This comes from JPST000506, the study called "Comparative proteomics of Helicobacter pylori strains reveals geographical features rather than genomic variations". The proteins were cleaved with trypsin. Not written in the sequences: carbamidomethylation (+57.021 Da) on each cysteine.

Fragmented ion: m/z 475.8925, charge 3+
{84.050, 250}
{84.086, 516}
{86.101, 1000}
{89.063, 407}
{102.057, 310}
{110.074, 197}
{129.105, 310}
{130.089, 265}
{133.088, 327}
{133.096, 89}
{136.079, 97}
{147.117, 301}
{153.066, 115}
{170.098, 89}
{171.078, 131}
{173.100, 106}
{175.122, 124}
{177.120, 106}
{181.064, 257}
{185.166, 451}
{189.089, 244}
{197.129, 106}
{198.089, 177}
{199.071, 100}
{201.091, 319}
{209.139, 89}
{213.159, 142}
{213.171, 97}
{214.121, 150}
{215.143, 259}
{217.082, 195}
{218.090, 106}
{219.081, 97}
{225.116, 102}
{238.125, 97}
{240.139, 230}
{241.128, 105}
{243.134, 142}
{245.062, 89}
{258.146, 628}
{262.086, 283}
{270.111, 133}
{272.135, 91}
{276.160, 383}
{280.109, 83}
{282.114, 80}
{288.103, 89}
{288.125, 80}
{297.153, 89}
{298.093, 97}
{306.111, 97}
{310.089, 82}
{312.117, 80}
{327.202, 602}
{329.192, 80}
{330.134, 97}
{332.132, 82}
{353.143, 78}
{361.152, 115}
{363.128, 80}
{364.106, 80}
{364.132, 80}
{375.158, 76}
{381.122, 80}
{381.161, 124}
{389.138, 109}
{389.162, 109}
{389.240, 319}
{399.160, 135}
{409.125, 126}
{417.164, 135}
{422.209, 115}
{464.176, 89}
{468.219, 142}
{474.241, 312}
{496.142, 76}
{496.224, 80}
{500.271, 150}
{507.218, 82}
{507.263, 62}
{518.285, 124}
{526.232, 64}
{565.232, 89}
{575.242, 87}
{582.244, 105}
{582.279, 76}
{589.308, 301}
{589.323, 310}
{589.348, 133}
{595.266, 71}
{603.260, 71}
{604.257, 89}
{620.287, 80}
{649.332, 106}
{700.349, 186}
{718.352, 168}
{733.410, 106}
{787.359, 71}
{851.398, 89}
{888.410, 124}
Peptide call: IVNM(+15.99)M(+15.99)SEAEIEK [high]
Modifications: oxidation on M4 and oxidation on M5
Molecular formula: C58H100N14O23S2
Precursor error: +2.1 ppm
Matched intensity: 29%
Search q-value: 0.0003
Organism: Helicobacter pylori
Stretches of unproven order: I1-V2, M5-S6, E11-K12
Labelled peaks:
m/z 276.160: y2
m/z 389.240: y3
m/z 518.285: y4
m/z 589.323: y5
m/z 718.352: y6
m/z 213.159: b2
m/z 327.202: b3
m/z 474.241: b4
m/z 130.089: y1-NH3
m/z 258.146: y2-H2O
m/z 500.271: y4-H2O
m/z 700.349: y6-H2O
m/z 603.260: b5-H2O
m/z 604.257: b5-NH3
m/z 185.166: a2
m/z 330.134: int. EAE
m/z 409.125: int. NM(+15.99)M(+15.99)
m/z 417.164: int. SEAE
m/z 102.057: Imm-E